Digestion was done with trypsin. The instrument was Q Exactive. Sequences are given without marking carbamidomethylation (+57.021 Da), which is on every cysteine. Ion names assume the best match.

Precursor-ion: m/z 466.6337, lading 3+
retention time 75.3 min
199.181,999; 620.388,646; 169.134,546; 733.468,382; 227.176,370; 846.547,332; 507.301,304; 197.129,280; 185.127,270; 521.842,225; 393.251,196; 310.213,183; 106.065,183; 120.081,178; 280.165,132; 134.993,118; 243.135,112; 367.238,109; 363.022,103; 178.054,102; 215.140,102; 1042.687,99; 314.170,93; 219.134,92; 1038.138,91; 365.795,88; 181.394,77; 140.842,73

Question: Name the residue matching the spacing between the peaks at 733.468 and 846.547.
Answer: The gap comes to 113.079. The residue that fits is leucine or isoleucine (L/I), residue mass 113.084.

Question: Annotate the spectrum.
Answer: 185.127 is y1+ +R(+10), 314.170 is y2+ +E, 507.301 is y4+ +GK(+8), 620.388 is y5+ +L, 733.468 is y6+ +L, 367.238 is y6++, 846.547 is y7+ +L, 521.842 is y9++ +PV, 227.176 is b2+ +LL, 199.181 is a2+, 169.134 is internal PV-CO, 197.129 is internal PV, 215.140 is internal LE-CO, 243.135 is internal LE, 310.213 is internal PVL

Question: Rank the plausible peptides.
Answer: LLEPVLLLGK(+8)ER(+10) (secure, 99%)

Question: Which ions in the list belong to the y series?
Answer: y1, y2, y4, y5, y6, y7 and y9.

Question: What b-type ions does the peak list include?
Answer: b2.

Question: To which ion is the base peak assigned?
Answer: Peak at m/z 199.181, assigned a2+: the first 2 residues (LL), charge 1+, minus CO.